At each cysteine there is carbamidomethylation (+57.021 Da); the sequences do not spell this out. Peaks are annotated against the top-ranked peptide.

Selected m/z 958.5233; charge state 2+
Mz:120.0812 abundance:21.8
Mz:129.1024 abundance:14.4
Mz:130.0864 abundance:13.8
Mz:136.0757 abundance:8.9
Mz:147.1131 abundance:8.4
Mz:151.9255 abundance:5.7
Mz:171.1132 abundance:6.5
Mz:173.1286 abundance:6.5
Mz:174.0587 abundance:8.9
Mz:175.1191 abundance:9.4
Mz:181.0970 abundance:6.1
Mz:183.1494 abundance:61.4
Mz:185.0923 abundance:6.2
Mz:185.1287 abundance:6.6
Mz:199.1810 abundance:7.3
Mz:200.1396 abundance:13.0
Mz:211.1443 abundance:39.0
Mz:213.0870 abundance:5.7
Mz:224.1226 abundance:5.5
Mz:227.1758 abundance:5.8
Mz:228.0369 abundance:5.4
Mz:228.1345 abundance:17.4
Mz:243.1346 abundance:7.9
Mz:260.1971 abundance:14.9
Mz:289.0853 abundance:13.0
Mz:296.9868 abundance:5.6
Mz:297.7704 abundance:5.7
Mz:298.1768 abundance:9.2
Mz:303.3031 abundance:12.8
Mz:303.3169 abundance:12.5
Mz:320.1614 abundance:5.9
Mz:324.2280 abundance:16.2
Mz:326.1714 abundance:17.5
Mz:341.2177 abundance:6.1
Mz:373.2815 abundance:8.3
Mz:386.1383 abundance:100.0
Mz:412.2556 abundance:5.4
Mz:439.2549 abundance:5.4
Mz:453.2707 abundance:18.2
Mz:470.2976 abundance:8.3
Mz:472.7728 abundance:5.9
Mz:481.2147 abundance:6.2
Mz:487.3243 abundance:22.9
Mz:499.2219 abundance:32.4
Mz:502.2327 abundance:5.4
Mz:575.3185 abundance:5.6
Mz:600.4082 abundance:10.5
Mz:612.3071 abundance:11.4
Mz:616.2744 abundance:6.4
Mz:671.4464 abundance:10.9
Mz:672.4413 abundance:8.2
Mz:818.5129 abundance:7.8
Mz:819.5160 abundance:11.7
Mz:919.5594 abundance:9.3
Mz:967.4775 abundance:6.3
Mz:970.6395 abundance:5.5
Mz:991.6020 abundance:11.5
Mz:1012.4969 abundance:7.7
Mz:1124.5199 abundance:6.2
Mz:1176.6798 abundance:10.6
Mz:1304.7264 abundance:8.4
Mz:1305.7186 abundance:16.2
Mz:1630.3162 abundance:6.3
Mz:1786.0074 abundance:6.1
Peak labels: 147.1131 (y1); 260.1971 (y2); 373.2815 (y3); 487.3243 (y4); 600.4082 (y5); 671.4464 (y6); 818.5129 (y7); 919.5594 (y8); 1304.7264 (y12); 174.0587 (b1); 289.0853 (b2); 386.1383 (b3); 499.2219 (b4); 612.3071 (b5); 129.1024 (y1-H2O); 130.0864 (y1-NH3); 470.2976 (y4-NH3); 481.2147 (b4-H2O); 320.1614 (internal ATF); 324.2280 (internal PLL); 326.1714 (internal DPL); 341.2177 (internal LNL); 412.2556 (internal ALNL); 439.2549 (internal DPLL); 453.2707 (internal PLLE); 120.0812 (imm. F)
Leading candidate: [Acetyl]-MDPLLEANATFALNLLK
Estimated confidence: fairly confident
Bonds covered: 13 of 16 | Neutral mass: 1915.032 Da | Stretches of unproven order: E6-A9

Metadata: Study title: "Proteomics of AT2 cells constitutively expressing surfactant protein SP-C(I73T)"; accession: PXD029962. The sample is from Mus musculus. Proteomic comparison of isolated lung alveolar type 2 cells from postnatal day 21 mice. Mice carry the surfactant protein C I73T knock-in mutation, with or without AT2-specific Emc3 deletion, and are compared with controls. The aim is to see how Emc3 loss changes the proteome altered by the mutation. The peptides result from digestion with trypsin. Acquisition: HCD on Q Exactive HF.